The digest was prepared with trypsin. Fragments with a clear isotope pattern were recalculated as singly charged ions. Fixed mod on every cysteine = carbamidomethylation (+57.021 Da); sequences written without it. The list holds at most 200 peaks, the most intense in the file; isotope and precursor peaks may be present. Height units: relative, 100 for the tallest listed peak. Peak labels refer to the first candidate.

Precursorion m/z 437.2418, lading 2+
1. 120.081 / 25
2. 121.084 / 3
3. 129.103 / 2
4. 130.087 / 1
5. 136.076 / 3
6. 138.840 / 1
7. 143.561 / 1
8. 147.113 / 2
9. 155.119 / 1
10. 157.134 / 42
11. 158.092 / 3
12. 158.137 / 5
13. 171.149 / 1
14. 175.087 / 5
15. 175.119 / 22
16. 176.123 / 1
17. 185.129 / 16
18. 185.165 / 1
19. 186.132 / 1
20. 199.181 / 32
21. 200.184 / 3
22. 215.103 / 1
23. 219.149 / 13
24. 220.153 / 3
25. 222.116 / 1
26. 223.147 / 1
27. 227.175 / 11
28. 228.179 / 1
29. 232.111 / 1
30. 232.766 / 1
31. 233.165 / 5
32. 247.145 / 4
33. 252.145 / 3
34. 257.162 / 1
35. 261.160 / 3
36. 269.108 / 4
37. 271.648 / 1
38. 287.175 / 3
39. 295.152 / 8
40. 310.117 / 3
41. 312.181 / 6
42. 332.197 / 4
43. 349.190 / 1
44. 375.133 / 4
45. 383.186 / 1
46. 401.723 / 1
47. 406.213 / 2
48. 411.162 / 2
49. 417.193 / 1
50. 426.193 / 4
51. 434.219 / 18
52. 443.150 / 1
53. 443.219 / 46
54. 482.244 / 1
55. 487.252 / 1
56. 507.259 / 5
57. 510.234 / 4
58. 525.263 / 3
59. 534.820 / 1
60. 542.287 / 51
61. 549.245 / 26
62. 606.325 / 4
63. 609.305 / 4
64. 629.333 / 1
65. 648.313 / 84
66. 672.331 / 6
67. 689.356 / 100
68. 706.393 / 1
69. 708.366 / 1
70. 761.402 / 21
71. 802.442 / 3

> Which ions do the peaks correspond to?
175.119 -> y1 | 312.181 -> y2 | 443.219 -> y3 | 542.287 -> y4 | 271.648 -> y4 2+ | 689.356 -> y5 | 802.442 -> y6 | 401.723 -> y6 2+ | 185.129 -> b2 | 332.197 -> b3 | 158.092 -> y1-NH3 | 295.152 -> y2-NH3 | 426.193 -> y3-NH3 | 525.263 -> y4-NH3 | 672.331 -> y5-NH3 | 157.134 -> a2 | 219.149 -> int. FV-CO | 233.165 -> int. LF-CO | 247.145 -> int. FV | 261.160 -> int. LF | 269.108 -> int. MH | 120.081 -> imm F | 121.084 -> imm F 13C | 158.137 -> a2 13C | 176.123 -> y1 13C | 186.132 -> b2 13C | 220.153 -> int. FV-CO 13C

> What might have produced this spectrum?
ALFVMHR
Match probability: 0.99

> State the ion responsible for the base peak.
m/z 689.356 is y5: the last 5 residues (FVMHR), charge 1+.

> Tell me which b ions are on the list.
b2 and b3.

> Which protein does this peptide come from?
Myelin expression factor 2 isoform X1 (LOC118273990, A0A9R0DBK3, Spodoptera frugiperda), residues 95 to 101; it is shared, with other genes numbering 1.

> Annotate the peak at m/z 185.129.
m/z 185.129 = b2; the first 2 residues (AL), charge 1+.